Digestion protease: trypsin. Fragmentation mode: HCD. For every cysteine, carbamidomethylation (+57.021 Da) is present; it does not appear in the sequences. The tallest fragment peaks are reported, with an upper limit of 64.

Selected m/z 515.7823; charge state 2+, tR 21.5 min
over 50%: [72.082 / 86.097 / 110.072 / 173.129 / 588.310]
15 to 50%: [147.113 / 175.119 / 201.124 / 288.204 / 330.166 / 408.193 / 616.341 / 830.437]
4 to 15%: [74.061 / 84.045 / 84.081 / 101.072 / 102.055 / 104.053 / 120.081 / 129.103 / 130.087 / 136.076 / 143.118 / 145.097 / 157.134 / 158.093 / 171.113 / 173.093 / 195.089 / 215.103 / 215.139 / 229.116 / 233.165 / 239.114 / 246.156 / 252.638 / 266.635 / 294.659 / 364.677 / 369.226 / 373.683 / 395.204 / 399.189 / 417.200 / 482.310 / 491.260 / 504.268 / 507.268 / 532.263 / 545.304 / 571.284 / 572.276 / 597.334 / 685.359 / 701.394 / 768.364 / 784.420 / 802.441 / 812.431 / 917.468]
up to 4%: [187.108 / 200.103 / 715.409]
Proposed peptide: TVELPSTQR
Assignment confidence: firm, 99%
PTMs: none | Chemical formula: C43H75N13O16 | Theoretical neutral mass: 1029.5455 Da | Precursor mass error: +4.4 ppm | Bond coverage: 5 of 8 | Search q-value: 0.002 | Measured neutral mass: 1029.550 Da | Residues the ladder does not order: T1-V2, S6-Q8
Identified fragments: imm V at 72.082 | a1 at 74.061 | imm E-H2O at 84.045 | imm L/I at 86.097 | imm Q at 101.072 | imm E at 102.055 | y1-NH3 at 158.093 | a2 at 173.129 | y1 at 175.119 | b2 at 201.124 | y5²⁺ at 294.659 | b3 at 330.166 | y4 at 491.260 | precursor-NH3²⁺ at 507.268 | y5-NH3 at 571.284 | y5 at 588.310 | y6 at 701.394 | y7-H2O at 812.431 | y7 at 830.437
Likely also present: HTVGHVDSVAGLEAR/3 at m/z 516.60, with b2 at 239.114 | y2 at 246.156 | b4 at 395.204 | b5 at 532.263 | y5 at 545.304 | y6 at 616.341 | y7 at 715.409 | y8 at 802.441 | y9 at 917.468